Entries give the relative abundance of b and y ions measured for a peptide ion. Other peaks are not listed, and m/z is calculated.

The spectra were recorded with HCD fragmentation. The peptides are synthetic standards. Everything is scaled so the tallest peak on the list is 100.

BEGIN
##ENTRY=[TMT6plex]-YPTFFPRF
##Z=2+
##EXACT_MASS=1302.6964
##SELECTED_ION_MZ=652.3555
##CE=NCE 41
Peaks
(166.086 16) y1
(393.234 100) b1
(419.240 32) y3
(566.309 22) y4
(591.334 54) b3
(738.402 67) b4
(814.425 13) y6
(885.471 27) b5
(911.477 75) y7
(982.524 12) b6
END

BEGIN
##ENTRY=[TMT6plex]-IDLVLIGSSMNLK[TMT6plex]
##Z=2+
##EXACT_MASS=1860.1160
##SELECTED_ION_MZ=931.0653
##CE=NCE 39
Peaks
(343.254 23) b1
(376.276 47) y1
(458.281 100) b2
(489.360 16) y2
(571.365 62) b3
(603.403 19) y3
(670.434 73) b4
(734.443 7) y4
(783.518 65) b5
(821.475 11) y5
(896.602 23) b6
(908.507 13) y6
(953.623 6) b7
(965.529 51) y7
(1040.655 3) b8
(1078.613 23) y8
(1191.697 19) y9
(1258.728 3) b10
(1290.765 9) y10
(1403.849 5) y11
(1518.876 6) y12
END

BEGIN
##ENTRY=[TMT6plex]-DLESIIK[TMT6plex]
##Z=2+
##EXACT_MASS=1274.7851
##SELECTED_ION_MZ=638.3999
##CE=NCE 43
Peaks
(345.197 100) b1
(376.276 74) y1
(458.281 25) b2
(489.360 37) y2
(587.324 40) b3
(602.444 9) y3
(674.356 50) b4
(689.476 16) y4
(787.440 21) b5
(818.518 7) y5
(900.524 10) b6
(931.603 8) y6
END

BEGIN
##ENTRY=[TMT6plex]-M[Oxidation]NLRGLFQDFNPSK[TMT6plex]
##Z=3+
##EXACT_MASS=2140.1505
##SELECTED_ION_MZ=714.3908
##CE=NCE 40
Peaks
(280.684 13) y3^2
(376.276 35) y1
(463.308 30) y2
(491.249 1) b2
(560.361 100) y3
(603.337 1) b8^2
(604.333 1) b3
(660.850 7) b9^2
(674.403 22) y4
(734.384 1) b10^2
(769.420 2) y11^2
(791.406 1) b11^2
(821.472 28) y5
(825.962 2) y12^2
(882.983 9) y13^2
(936.499 8) y6
(1064.557 3) y7
(1211.626 3) y8
(1381.731 2) y10
(1764.959 4) y13
(1765.889 4) b13
END

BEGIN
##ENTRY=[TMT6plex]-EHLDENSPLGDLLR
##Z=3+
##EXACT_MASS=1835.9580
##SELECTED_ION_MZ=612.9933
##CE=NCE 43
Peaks
(175.119 33) y1
(248.639 21) b2^2
(288.203 5) y2
(305.182 6) b3^2
(359.213 46) b1
(362.695 76) b4^2
(392.240 3) y7^2
(401.287 44) y3
(427.216 18) b5^2
(484.238 4) b6^2
(496.272 100) b2
(516.314 5) y4
(527.754 4) b7^2
(573.336 42) y5
(609.356 15) b3
(686.420 30) y6
(724.383 26) b4
(783.472 43) y7
(853.425 8) b5
(870.504 11) y8
(984.547 6) y9
END

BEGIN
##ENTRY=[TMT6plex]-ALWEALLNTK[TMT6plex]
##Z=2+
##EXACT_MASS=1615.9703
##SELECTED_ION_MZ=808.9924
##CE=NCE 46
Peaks
(301.207 100) b1
(376.276 20) y1
(414.291 63) b2
(477.323 16) y2
(591.366 16) y3
(600.371 24) b3
(704.450 10) y4
(729.413 56) b4
(800.450 36) b5
(817.534 4) y5
(888.572 4) y6
(913.534 10) b6
(1017.614 1) y7
(1026.619 2) b7
END

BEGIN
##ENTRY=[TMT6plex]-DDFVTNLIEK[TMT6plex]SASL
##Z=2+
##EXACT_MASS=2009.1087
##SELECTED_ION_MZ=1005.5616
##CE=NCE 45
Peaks
(219.134 1) y2
(345.197 25) b1
(460.224 100) b2
(607.292 40) b3
(706.361 24) b4
(734.461 9) y5
(807.409 9) b5
(817.464 2) b10^2
(863.504 7) y6
(921.452 24) b6
(976.588 4) y7
(1034.536 12) b7
(1147.620 4) b8
(1276.662 2) b9
(1304.762 2) y10
END

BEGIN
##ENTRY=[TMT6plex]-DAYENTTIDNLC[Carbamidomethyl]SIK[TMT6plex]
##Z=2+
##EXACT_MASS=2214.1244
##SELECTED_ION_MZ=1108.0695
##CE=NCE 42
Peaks
(345.197 100) b1
(376.276 67) y1
(416.234 70) b2
(489.360 17) y2
(576.392 21) y3
(579.298 45) b3
(708.340 39) b4
(736.422 18) y4
(822.383 29) b5
(849.507 6) y5
(923.431 11) b6
(963.549 8) y6
(1024.479 9) b7
(1078.576 5) y7
(1137.562 3) b8
(1191.661 2) y8
(1252.589 6) b9
(1366.632 2) b10
END

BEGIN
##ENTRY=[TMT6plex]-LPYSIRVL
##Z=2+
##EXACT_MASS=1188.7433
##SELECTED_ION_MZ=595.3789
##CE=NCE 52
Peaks
(132.102 3) y1
(231.170 30) y2
(343.254 100) b1
(387.271 9) y3
(440.307 10) b2
(500.355 3) y4
(587.388 5) y5
(603.370 20) b3
(690.402 17) b4
(750.451 3) y6
(803.486 2) b5
(847.504 7) y7
END

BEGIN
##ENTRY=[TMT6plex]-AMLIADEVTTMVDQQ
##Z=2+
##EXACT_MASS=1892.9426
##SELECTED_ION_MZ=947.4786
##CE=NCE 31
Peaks
(147.076 33) y1
(275.135 17) y2
(301.207 9) b1
(390.162 23) y3
(432.248 13) b2
(489.230 8) y4
(545.332 27) b3
(658.416 59) b4
(729.453 26) b5
(844.480 53) b6
(973.523 100) b7
(1072.591 76) b8
(1173.639 24) b9
(1274.686 17) b10
(1405.727 9) b11
(1504.795 7) b12
END

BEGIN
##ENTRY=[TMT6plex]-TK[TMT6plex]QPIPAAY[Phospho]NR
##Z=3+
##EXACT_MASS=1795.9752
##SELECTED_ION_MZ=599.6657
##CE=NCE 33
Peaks
(175.119 5) y1
(331.218 1) b1
(344.742 5) b2^2
(386.163 10) y6^2
(408.771 33) b3^2
(457.297 10) b4^2
(513.839 100) b5^2
(597.884 5) b7^2
(603.229 2) y4
(633.403 4) b8^2
(674.266 2) y5
(733.890 2) y10^2
(754.918 1) b9^2
(771.319 41) y6
(811.939 4) b10^2
(816.534 1) b3
(981.455 4) y8
(1026.671 2) b5
END

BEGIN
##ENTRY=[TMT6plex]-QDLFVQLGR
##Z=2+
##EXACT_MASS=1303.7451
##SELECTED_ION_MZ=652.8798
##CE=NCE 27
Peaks
(175.119 26) y1
(232.140 8) y2
(345.224 5) y3
(358.229 27) b1
(473.256 100) b2
(572.352 6) y5
(586.340 17) b3
(719.420 14) y6
(733.408 28) b4
(832.504 94) y7
(947.531 24) y8
(960.535 28) b6
(1073.619 12) b7
(1130.641 12) b8
END

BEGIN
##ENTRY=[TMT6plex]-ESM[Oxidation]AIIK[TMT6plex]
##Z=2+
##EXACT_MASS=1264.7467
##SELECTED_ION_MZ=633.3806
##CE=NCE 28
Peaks
(359.213 100) b1
(376.276 84) y1
(446.245 42) b2
(489.360 77) y2
(593.280 27) b3
(602.444 28) y3
(664.317 26) b4
(673.481 34) y4
(777.401 48) b5
(820.516 11) y5
(890.485 39) b6
(907.548 34) y6
END